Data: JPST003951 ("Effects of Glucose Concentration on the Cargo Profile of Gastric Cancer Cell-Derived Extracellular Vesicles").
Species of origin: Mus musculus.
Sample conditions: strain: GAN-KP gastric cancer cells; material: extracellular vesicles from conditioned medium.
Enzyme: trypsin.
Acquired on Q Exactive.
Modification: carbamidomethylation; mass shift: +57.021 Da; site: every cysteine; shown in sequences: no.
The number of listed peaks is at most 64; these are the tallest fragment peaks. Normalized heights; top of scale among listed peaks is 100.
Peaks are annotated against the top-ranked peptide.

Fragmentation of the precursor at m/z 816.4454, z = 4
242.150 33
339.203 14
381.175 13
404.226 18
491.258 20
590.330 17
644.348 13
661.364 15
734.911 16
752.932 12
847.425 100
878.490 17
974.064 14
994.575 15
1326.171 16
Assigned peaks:
404.226 → y4
491.258 → y5 +S
590.330 → y6 +V
661.364 → y7 +A
847.425 → y9 +GE
242.150 → b2 +LQ
994.575 → b9
644.348 → y7-NH3
Possible peptides: {"LQGLRPLTDYQVTVVALYANSIGEAVSGTAR": 0.60}